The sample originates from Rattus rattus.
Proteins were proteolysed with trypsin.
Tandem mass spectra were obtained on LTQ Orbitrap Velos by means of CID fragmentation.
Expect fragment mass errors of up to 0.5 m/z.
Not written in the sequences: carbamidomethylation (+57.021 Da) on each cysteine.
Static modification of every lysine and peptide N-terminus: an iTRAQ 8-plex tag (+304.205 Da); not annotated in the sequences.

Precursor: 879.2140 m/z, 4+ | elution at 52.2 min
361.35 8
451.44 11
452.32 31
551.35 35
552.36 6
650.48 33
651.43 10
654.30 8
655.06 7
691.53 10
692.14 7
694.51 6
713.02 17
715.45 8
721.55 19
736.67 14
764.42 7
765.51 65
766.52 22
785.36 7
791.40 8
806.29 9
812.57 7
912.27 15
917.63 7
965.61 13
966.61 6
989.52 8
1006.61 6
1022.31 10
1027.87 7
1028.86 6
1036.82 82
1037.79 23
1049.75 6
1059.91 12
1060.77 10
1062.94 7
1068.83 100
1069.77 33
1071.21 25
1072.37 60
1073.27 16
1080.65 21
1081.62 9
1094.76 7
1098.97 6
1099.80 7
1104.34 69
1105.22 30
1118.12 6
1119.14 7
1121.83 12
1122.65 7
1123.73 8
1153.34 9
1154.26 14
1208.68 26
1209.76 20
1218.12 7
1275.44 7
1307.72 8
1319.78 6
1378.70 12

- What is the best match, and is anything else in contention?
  {"FVVDLSDQVAPTDIEEGM[Oxidation]RVGVDRNK": 0.99}

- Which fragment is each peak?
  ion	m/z
y3++	361.35
y1	451.44
b1	452.32
b2	551.35
b2 isotope	552.36
b3	650.48
b3 isotope	651.43
y16+++	713.02
y3	721.55
y17+++	736.67
b4	765.51
b4 isotope	766.52
y13++	912.27
y5-H2O	917.63
b6	965.61
b6 isotope	966.61
y16++	1068.83
b7	1080.65
b7 isotope	1081.62
y17++	1104.34
b8	1208.68
b8 isotope	1209.76
y20++	1275.44
b9	1307.72
b10	1378.70

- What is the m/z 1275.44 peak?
  The signal at m/z 1275.44 corresponds to y20++, namely the last 20 residues (DQVAPTDIEEGMRVGVDRNK), charge 2+.

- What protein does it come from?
  26S proteasome regulatory subunit 7 (Psmc2, Q63347, Rattus norvegicus), residues 121 to 146.

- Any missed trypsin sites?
  The enzyme failed to cut after R19 and R24, giving a count of 2.